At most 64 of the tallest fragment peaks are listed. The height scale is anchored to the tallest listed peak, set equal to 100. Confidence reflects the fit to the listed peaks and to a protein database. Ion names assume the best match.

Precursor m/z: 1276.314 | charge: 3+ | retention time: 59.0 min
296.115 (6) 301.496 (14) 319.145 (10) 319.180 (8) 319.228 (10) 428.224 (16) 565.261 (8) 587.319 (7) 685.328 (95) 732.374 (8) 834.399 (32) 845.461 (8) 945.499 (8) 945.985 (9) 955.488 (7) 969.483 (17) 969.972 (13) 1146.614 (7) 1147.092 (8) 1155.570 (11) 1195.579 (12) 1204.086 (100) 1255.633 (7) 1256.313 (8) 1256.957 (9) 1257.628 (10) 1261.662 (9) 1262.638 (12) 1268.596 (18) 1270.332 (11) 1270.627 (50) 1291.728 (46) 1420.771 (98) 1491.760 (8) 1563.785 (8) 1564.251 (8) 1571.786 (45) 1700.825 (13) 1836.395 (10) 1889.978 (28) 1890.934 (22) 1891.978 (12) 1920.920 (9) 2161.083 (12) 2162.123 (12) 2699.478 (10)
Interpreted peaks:
y6	732.374
y7	845.461
y11	1291.728
y12	1420.771
y16	1889.978
y16++	945.499
y19	2161.083
y29++	1571.786
b4	428.224
b7	685.328
b11++	565.261
b20++	969.483
b24++	1204.086
b25++	1268.596
b29++	1491.760
b20-NH3	1920.920
b24-NH3++	1195.579
parent-H2O+++	1270.332
parent-NH3+++	1270.627
What it could be:
1) RAAEAADC(+57.02)AGRPLAAANSALPWADEPHLVLWQAATR (0.90)
PTMs: carbamidomethylation on C8 | Elemental formula: C167H260N52O50S | Intensity explained: 67% | Bonds covered: 9 of 35 | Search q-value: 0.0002 | Observed mass: 3825.920 Da | Order not fixed by the main ion series: R1-E4, A5-D7, C8-R11, P12-N17, S18-L20, P21-D24, P26-V29, W31-R36

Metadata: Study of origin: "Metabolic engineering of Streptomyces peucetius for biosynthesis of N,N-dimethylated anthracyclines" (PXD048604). The sample analysed here came from Streptomyces peucetius subsp. caesius. The sample was digested using trypsin. Measured on Q Exactive HF (HCD).